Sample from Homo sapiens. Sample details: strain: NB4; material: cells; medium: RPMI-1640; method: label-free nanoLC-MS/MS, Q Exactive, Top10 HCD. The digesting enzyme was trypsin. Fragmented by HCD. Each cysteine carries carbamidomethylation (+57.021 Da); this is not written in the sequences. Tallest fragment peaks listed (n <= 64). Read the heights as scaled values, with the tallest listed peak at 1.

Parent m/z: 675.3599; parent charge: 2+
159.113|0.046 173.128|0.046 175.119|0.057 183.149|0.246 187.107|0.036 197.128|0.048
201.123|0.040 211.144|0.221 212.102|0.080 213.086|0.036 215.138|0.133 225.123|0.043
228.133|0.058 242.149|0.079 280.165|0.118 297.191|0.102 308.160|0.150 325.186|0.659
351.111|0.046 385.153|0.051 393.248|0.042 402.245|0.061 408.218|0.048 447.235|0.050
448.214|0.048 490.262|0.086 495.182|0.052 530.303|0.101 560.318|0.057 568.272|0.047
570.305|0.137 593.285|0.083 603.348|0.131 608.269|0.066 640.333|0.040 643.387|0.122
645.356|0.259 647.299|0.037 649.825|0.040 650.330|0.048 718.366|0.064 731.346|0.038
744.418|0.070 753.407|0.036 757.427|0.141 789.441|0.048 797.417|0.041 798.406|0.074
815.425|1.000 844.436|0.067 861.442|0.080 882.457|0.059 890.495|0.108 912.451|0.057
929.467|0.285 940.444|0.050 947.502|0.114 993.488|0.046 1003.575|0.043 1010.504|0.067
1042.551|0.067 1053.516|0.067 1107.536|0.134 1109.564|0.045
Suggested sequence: (pyro)-QVPLNPDLNQTK
Confidence: very high
Monoisotopic mass: 1348.6987 Da
Mass error: +4.9 ppm
Matched intensity: 44%
Organism: Homo sapiens
Observed mass: 1348.705 Da
Residues whose order the peaks leave open: Q1-V2, N9-K12
Peak labels:
490.262	y(4)
603.348	y(5)
718.366	y(6)
815.425	y(7)
408.218	y(7)^2
929.467	y(8)
1042.551	y(9)
570.305	y(10)^2
308.160	b(3)
797.417	y(7)-H2O
798.406	y(7)-NH3
280.165	a(3)
325.186	internal-PLN
568.272	internal-PDLNQ